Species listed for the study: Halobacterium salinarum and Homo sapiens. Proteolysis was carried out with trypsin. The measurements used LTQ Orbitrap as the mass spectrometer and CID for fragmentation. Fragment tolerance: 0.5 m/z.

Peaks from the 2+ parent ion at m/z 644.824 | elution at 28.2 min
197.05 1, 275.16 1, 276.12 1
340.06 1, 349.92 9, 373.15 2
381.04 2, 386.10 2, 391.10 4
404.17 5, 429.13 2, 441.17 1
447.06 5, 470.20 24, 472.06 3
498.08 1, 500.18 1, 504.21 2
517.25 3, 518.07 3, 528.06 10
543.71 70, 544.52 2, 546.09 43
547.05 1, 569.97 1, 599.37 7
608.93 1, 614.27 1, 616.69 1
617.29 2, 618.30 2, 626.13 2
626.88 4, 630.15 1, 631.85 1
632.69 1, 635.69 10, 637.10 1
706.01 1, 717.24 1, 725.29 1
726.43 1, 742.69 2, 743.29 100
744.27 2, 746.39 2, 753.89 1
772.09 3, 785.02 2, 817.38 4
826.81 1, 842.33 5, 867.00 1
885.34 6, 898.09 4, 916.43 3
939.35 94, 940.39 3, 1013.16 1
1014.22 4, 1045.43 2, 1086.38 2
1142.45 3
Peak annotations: 391.10 is y3; 504.21 is y4; 746.39 is y6; 817.38 is y7; 916.43 is y8; 472.06 is b4; 599.37 is y5-H2O; 635.69 is precursor-H2O(2+)
Proposed peptide: DQEVAELIDTR, very strong, 98%
Modifications: none; Monoisotopic mass: 1287.6307 Da; Matched intensity: 7%; Source protein: DHH/RecJ family phosphoesterase (VNG_0983C, Q9HQW0); Species: Halobacterium salinarum; Residues the ladder does not order: D1-E3, E6-L7, D9-R11